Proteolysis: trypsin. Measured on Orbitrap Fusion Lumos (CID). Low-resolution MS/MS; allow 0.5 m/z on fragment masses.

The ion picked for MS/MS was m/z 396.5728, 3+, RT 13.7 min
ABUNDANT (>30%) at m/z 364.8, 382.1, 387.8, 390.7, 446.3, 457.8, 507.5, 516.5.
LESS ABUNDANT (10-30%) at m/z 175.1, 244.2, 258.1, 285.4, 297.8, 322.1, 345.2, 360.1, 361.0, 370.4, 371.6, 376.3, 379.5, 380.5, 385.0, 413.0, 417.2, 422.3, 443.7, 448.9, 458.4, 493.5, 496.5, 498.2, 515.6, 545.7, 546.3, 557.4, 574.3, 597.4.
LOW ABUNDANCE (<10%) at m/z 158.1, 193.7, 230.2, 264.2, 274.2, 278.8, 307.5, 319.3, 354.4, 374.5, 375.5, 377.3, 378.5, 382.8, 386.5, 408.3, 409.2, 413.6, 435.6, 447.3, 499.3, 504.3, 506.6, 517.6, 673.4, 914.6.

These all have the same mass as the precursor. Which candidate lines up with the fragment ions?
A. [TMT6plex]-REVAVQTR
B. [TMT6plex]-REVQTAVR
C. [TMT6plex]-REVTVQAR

Answer: B

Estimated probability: 0.99
Explained peaks:
158.1: y1-17
175.1: y1
193.7: b1(2+)
258.1: b2(2+)
274.2: y2
278.8: y5-18(2+)
345.2: y3
371.6: b4(2+)
386.5: b1
390.7: parent-18(3+)
422.3: b5(2+)
446.3: y4
447.3: y4 iso1
448.9: b6-18(2+)
457.8: b6(2+)
498.2: b2-17 or b7-18(2+)
507.5: b7(2+)
574.3: y5
597.4: b3-17
673.4: y6
914.6: b6